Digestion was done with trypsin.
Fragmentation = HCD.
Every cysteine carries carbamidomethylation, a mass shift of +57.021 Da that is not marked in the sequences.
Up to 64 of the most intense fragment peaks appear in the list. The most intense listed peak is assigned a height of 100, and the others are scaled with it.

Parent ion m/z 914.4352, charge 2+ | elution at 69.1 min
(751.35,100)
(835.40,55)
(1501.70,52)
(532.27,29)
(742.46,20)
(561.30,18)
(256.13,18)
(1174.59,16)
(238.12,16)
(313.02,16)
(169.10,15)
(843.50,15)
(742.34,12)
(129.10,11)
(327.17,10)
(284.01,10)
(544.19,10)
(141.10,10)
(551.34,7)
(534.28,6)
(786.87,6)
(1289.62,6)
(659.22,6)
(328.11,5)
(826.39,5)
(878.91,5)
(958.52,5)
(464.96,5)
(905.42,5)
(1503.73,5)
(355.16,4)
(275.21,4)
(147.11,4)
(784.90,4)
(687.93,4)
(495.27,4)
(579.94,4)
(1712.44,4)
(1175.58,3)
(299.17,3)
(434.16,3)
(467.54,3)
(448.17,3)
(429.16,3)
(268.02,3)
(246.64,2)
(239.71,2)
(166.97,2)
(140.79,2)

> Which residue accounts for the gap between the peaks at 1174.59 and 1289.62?
The gap amounts to 115.03; the matching residue is aspartate (D) at residue mass 115.03.

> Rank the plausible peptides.
ASPAPDDTDDTPQELKK
Confidence: high, 99%

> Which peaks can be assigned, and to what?
ion	m/z
y1-H2O	129.10
internal PA-CO	141.10
y1	147.11
internal PA	169.10
b3-H2O	238.12
b3	256.13
y2	275.21
a4	299.17
b4	327.17
internal PDD	328.11
internal PDDTD	544.19
internal PDDTDD	659.22
y13-H2O 2+	742.34
y6	742.46
y13 2+	751.35
y14 2+	786.87
y15-H2O 2+	826.39
y15 2+	835.40
y7	843.50
y16 2+	878.91
precursor-H2O 2+	905.42
y8	958.52
y10	1174.59
y11	1289.62
y13	1501.70

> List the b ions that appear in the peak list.
b3 and b4.